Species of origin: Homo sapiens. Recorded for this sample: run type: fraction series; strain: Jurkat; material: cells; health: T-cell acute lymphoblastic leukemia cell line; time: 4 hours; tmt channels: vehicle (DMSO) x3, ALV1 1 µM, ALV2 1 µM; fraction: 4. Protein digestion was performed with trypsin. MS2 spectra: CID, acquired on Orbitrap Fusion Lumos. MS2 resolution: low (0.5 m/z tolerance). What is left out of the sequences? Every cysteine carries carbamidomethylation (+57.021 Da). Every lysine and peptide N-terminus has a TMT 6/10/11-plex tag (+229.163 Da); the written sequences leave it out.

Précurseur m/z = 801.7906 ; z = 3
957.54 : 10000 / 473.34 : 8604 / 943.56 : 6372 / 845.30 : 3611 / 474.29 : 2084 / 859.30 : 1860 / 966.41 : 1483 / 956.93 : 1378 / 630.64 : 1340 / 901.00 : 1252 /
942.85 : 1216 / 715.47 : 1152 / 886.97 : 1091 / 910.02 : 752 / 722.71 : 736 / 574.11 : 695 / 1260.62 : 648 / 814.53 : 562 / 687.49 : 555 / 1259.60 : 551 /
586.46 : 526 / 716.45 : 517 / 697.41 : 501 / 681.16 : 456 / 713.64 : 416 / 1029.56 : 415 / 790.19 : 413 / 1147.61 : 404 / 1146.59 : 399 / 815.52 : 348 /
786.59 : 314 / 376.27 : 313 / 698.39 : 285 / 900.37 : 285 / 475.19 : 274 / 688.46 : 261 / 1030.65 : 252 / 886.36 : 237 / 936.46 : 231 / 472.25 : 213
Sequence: GSYGDLGGPIITTQVT(fo)IPK, 0.85; other, 0.15
Modified residues: formylation on T16
Elemental formula: C103[13C]8H181N23[15N]2O33
Precursor error: +1.5 ppm
Share of listed intensity explained: 46%
Bond coverage: 8 of 18
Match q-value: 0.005
Protein match: Heterogeneous nuclear ribonucleoprotein K (HNRNPK, P61978)
Position in protein: 378-396
Neutral mass: 2402.350 Da
Order not fixed by the main ion series: G1-G8, P9-I10, T12-Q14
Fragment matches: 376.27 (y1); 473.34 (y2); 586.46 (y3); 715.47 (y4); 814.53 (y5); 936.46 (b8); 1146.59 (b10); 1259.60 (b11); 630.64 (b11^2); 845.30 (b15^2); 966.41 (b17^2); 697.41 (y4-H2O); 786.59 (b14-H2O^2); 956.93 (b17-H2O^2); 474.29 (y2 iso1); 698.39 (y4-H2O iso1); 716.45 (y4 iso1); 815.52 (y5 iso1)